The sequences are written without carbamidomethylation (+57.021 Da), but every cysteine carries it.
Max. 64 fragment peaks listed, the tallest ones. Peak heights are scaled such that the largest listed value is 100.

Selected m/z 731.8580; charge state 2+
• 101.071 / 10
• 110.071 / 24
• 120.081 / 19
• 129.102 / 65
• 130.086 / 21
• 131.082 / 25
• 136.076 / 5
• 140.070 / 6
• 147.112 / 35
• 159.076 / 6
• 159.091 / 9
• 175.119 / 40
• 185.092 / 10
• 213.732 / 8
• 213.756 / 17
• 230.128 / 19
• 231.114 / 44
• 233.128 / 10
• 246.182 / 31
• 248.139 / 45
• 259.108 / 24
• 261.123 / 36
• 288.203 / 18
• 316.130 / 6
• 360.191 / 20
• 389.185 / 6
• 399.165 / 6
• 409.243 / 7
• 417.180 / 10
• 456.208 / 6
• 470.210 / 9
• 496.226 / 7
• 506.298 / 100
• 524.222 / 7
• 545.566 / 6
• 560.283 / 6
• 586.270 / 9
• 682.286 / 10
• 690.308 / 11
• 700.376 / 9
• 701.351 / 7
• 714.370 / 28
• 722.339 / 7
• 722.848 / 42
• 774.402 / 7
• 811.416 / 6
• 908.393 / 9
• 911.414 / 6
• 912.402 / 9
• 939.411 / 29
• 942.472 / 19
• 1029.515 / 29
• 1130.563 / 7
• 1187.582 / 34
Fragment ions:
ion	m/z
y1 +K	147.11
y2 +V	246.18
y3 +Y	409.24
y4 +P	506.30
y6 +GH	700.38
y8 +NQ	942.47
y9 +S	1029.52
y10 +T	1130.56
y11 +G	1187.58
y1-H2O	129.10
y1-NH3	130.09
y7-NH3	811.42
b2-NH3	259.11
b3-NH3	316.13
b4-NH3	417.18
b9-H2O	939.41
b9-H2O++	470.21
a1	101.07
a2	248.14
precursor-H2O++	722.85
internal GT-CO	131.08
internal GT	159.08
internal PY-CO	233.13
internal PY	261.12
internal PYV	360.19
imm. H	110.07
imm. F	120.08
imm. Y	136.08
Top hit: QFGTSNQGHPYVK, probability 0.99
Calculated mass: 1461.7001 Da | Matched intensity: 68% | Backbone bonds with an ion: 9 of 12 | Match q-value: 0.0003 | Stretches of unproven order: Q1-F2, N6-Q7, G8-H9

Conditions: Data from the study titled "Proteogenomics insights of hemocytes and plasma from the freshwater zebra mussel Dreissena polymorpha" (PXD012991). Origin (species): Dreissena polymorpha. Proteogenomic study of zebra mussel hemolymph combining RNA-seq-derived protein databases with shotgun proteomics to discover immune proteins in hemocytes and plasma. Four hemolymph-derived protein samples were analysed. Digestion of the proteins employed trypsin. These spectra were measured on Q Exactive.